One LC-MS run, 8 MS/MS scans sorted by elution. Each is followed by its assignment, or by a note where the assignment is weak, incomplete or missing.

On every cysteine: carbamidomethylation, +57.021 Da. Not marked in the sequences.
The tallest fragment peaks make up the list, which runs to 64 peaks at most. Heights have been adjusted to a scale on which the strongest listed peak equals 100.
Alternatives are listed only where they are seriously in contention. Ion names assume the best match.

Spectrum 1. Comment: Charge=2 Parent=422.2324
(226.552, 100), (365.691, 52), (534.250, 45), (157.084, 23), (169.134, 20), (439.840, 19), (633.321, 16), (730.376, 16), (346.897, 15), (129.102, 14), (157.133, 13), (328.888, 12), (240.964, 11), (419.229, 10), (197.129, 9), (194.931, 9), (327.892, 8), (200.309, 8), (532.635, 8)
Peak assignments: y4 at 419.229, y5 +N(deam) at 534.250, y6 +V at 633.321, y7 +P at 730.376, y7^2 at 365.691, y1-H2O at 129.102
Best hit: IPVN(deam)GQSK (95%)

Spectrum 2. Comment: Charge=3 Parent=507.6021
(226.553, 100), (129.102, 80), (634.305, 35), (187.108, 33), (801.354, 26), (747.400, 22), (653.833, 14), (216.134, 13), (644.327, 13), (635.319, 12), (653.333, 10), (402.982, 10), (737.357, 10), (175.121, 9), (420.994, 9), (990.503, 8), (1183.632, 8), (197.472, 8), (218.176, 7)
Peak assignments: y1 +R at 175.121, y6 at 634.305, y7 +I at 747.400, y9 +DK at 990.503, y12^2 +SDI at 653.333, b2 +SK at 216.134, y12-H2O^2 at 644.327, y12^2 isotope at 653.833
Best hit: SKSDIDKISN(deam)GLSR (80%); other (20%)

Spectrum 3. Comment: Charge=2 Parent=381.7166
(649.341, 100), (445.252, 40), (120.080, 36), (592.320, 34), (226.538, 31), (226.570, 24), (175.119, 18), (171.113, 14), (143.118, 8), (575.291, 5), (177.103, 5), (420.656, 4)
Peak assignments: y1 +R at 175.119, y4 +GNV at 445.252, y5 +F at 592.320, y6 +G at 649.341, b2 +LG at 171.113, y5-NH3 at 575.291, a2 at 143.118, F immonium at 120.080
Best hit: LGFGNVR (99%)

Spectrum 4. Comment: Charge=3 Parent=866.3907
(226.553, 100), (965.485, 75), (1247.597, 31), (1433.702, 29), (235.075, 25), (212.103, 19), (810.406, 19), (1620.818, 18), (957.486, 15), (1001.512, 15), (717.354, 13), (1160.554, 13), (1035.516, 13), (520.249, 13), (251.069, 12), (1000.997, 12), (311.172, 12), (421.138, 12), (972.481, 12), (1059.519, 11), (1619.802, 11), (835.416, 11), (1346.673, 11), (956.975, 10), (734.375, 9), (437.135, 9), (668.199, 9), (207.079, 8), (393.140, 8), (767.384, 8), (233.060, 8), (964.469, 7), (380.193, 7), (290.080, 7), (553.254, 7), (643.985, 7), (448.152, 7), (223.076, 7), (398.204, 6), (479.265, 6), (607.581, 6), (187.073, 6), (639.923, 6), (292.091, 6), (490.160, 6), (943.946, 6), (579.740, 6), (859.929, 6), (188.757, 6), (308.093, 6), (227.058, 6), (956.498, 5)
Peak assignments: y6 at 520.249, y8 +TI at 734.375, y9 +T at 835.416, y10 +H at 972.481, y11 +S at 1059.519, y12 +T at 1160.554, y13 +S at 1247.597, y14 +V at 1346.673, y15 +S at 1433.702, y15^2 at 717.354, y17 +SV at 1619.802, y17^2 at 810.406, y18^2 +V at 859.929, y20^2 +PN at 965.485, y21^2 +A at 1000.997, b2 +M(diox)S at 251.069, b3 +G at 308.093, b4 +E at 437.135, b6 +CA at 668.199, y20-H2O^2 at 956.498, y20-NH3^2 at 956.975, b2-H2O at 233.060, b3-H2O at 290.080, a2 at 223.076, int(GE) at 187.073, int(PN) at 212.103, int(PNV) at 311.172, int(PNVS) at 398.204, y17 isotope at 1620.818
Best hit: M(diox)SGECAPNVSVSVSTSHTTISGGGSR (85%); other (15%)

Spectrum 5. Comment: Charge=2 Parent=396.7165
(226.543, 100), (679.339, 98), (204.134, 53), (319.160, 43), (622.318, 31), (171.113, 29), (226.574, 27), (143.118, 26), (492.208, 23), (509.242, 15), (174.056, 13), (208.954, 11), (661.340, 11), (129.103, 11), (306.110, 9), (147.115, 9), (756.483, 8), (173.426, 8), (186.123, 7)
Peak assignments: y1 +K at 147.115, y2 +G at 204.134, y3 +D at 319.160, y5 +LW(kyn) at 622.318, y6 +G at 679.339, b2 +LG at 171.113, y1-H2O at 129.103, y2-H2O at 186.123, y4-NH3 at 492.208, a2 at 143.118, int(W(kyn)D) at 306.110
Best hit: LGLW(kyn)DGK (90%)

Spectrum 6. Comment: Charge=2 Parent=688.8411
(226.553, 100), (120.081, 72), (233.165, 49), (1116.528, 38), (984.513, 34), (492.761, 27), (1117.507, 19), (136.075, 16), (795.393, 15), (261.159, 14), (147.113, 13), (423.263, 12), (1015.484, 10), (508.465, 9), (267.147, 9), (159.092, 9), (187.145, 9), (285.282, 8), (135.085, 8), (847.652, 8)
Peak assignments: y1 +K at 147.113, y3 +LY at 423.263, y6 +DQQ(deam) at 795.393, y8 +GY at 1015.484, y9 +T at 1116.528, b2 +FL at 261.159, a2 at 233.165, F immonium at 120.081, Y immonium at 136.075
Best hit: FLTGYDQQ(deam)LYK (50%); FLTGYDQ(deam)QLYK (45%)
The doubt is over which residue is modified.

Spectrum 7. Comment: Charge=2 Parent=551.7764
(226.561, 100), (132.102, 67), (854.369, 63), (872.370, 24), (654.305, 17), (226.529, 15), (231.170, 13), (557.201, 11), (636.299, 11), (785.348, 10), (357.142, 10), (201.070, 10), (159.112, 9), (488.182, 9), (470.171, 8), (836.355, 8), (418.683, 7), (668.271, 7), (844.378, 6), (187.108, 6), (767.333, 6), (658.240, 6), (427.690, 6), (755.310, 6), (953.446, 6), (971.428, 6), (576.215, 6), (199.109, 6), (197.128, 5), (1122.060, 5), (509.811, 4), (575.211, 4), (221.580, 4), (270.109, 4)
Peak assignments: y1 +L at 132.102, y2 +V at 231.170, b2 +VP at 197.128, b7 at 654.305, b8 +M at 785.348, b9 +S at 872.370, b7-H2O at 636.299, b8-H2O at 767.333, b9-H2O at 854.369, b10-H2O at 953.446, a9 at 844.378, int(SV-CO) at 159.112, int(SV) at 187.108, int(PT) at 199.109, int(PDG) at 270.109, int(PDGS) at 357.142, int(PDGSM) at 488.182, int(PDGSMS) at 575.211
Best hit: VPTPDGSMSVL (99%)

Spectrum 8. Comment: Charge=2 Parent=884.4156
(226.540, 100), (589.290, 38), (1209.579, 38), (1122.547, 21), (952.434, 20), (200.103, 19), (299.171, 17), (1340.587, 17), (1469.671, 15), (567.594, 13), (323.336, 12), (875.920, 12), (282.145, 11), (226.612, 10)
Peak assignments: y5 at 589.290, y8 +TFN(deam) at 952.434, y10 +GL at 1122.547, y11 +S at 1209.579, y13 +EM at 1469.671, b2 +QA at 200.103, b3 +V at 299.171, b3-NH3 at 282.145
Best hit: QAVEMSGLTFN(deam)GIEDR (90%)

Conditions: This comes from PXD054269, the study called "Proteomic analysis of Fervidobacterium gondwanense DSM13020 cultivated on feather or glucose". Sampled organism(s): Fervidobacterium gondwanense DSM 13020. Conditions of this sample: strain: DSM 13020; genome: CP126501. Digestion protease: trypsin. Run on Orbitrap Exploris 480.